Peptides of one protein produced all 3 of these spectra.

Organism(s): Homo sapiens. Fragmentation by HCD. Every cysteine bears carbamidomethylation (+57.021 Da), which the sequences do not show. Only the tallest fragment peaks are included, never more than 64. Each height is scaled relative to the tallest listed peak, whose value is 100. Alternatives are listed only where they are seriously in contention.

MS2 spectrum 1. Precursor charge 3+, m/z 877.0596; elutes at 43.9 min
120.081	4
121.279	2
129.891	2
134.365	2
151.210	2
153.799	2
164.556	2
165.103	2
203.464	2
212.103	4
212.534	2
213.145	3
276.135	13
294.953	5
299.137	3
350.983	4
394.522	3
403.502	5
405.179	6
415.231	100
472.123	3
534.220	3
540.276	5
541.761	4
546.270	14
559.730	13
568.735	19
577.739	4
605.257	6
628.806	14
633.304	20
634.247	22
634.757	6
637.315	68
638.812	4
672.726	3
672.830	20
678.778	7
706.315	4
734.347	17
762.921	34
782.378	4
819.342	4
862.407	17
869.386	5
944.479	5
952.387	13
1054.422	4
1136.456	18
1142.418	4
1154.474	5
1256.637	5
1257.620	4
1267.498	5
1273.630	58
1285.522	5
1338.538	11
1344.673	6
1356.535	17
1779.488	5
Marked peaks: {"415.23": "y4", "546.27": "y5 +M", "633.30": "y6 +S", "734.35": "y7 +T", "862.41": "y8 +Q", "1273.63": "y12", "637.32": "y12²⁺", "1344.67": "y13 +A", "672.83": "y13²⁺", "276.14": "b2 +FQ", "405.18": "b3 +E", "534.22": "b4 +E", "605.26": "b5 +A", "706.32": "b6 +T", "952.39": "b8 +MD", "1154.47": "b10 +TT", "1285.52": "b11 +M", "1356.54": "b12 +A", "628.81": "y12-NH3²⁺", "819.34": "b7-H2O", "1136.46": "b10-H2O", "1267.50": "b11-H2O", "1338.54": "b12-H2O", "212.10": "internal-PN", "299.14": "internal-PNS", "540.28": "internal-PNSLQ", "120.08": "imm(F)"}
Best match: FQEEATMDTTMAPNSLQTSMPGNK (99%)

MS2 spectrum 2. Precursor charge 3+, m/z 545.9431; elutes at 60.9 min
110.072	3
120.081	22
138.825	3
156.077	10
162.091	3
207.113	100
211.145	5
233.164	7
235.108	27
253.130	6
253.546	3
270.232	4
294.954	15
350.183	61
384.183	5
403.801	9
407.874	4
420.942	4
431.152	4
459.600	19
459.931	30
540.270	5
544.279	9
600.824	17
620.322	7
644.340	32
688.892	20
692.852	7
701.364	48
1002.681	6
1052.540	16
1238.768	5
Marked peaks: {"156.08": "y1 +H", "253.13": "y2 +P", "350.18": "y3 +P", "544.28": "y9²⁺", "600.82": "y10²⁺ +L", "644.34": "y11²⁺ +S", "701.36": "y12²⁺ +N", "235.11": "b2 +SF", "692.85": "y12-NH3²⁺", "207.11": "a2", "540.27": "precursor-NH3³⁺", "211.15": "internal-LP", "110.07": "imm(H)", "120.08": "imm(F)"}
Best match: SFNSLWMHGLLPPH (99%)

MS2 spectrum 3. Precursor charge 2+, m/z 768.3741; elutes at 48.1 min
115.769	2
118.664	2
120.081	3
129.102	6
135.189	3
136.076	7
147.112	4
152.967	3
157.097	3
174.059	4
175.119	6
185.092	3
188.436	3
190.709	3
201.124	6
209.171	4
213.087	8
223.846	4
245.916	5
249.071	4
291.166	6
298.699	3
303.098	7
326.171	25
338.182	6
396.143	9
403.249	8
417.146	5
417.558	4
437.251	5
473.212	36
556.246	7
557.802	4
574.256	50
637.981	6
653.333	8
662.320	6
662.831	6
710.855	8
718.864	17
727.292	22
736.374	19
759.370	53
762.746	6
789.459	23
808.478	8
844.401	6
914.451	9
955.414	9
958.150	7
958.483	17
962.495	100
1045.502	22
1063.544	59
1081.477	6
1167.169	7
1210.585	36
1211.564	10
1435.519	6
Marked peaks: {"175.12": "y1 +R", "338.18": "y2 +Y", "437.25": "y3 +V", "962.50": "y8", "1063.54": "y9 +T", "1210.59": "y10 +M[Oxidation]", "710.86": "y12²⁺ +PL", "213.09": "b2 +DP", "326.17": "b3 +L", "473.21": "b4 +M[Oxidation]", "574.26": "b5 +T", "653.33": "y11-H2O²⁺", "556.25": "b5-H2O", "1081.48": "b10-H2O", "185.09": "a2", "736.37": "precursor-CH4SO²⁺", "759.37": "precursor-H2O²⁺", "136.08": "imm(Y)"}
Best match: DPLM[Oxidation]TPELADVYR (99%)

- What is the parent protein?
  Ameloblastin (AMBN, Q9NP70).

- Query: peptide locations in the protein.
  SFNSLWMHGLLPPH (70-83), DPLMTPELADVYR (384-396), FQEEATMDTTMAPNSLQTSMPGNK (408-431).

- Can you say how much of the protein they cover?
  Sequence coverage is 11% (51 of 447 residues).